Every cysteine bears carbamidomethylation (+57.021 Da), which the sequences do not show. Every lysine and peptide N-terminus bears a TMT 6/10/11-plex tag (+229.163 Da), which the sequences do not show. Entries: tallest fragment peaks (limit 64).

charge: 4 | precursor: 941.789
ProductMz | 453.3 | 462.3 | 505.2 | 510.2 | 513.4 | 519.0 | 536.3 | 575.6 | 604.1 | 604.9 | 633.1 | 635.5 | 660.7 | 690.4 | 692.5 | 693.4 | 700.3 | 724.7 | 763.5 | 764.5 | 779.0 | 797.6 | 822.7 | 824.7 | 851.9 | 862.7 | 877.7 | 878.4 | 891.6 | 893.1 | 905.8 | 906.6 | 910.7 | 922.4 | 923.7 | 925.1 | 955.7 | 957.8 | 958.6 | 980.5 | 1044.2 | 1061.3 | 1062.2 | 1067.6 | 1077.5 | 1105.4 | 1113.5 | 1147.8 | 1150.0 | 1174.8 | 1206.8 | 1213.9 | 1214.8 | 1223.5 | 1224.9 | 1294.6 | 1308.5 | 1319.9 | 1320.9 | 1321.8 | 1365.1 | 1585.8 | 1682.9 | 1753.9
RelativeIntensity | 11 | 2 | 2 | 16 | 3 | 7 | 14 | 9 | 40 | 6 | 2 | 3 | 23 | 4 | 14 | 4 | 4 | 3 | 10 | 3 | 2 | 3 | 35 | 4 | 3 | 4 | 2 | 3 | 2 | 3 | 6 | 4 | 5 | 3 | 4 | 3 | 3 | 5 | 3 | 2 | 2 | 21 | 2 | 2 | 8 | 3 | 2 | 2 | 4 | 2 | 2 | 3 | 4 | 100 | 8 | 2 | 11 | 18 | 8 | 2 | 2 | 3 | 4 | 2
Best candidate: GLLPLVTILGLPNLPIDFPTSAACQAVAGVCK
Probability: 99%
PTMs: only the fixed ones | Molecular formula: C166[13C]8H289N39[15N]2O46S2 | Bond coverage: 13 of 31 | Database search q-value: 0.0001 | Source protein: E3 ubiquitin-protein ligase HUWE1 (HUWE1, Q7Z6Z7) | Observed mass: 3763.127 Da
Peak labels:
m/z 513.4: b3
m/z 536.3: y2
m/z 575.6: b9(2+)
m/z 604.1: b10(2+)
m/z 635.5: y3
m/z 660.7: b11(2+)
m/z 692.5: y4
m/z 693.4: y4 M+1
m/z 763.5: y5
m/z 764.5: y5 M+1
m/z 822.7: b6 or b14(2+)
m/z 862.7: y6
m/z 923.7: b7
m/z 1061.3: y18(2+)
m/z 1150.0: b9
m/z 1174.8: y20(2+)
m/z 1206.8: b10
m/z 1223.5: y21(2+)
m/z 1308.5: y23(2+)
m/z 1319.9: b11
m/z 1320.9: b11 M+1
m/z 1682.9: y30(2+)

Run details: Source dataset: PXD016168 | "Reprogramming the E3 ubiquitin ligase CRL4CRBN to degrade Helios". Sample from Homo sapiens. Conditions of this sample: run type: fraction series; strain: Jurkat; material: cells; health: T-cell acute lymphoblastic leukemia cell line; time: 4 hours; tmt channels: vehicle (DMSO) x3, ALV1 1 µM, ALV2 1 µM; fraction: 8. The digest was prepared with trypsin. Instrument: Orbitrap Fusion Lumos; fragmentation: CID. MS2 resolution: low (0.5 m/z tolerance).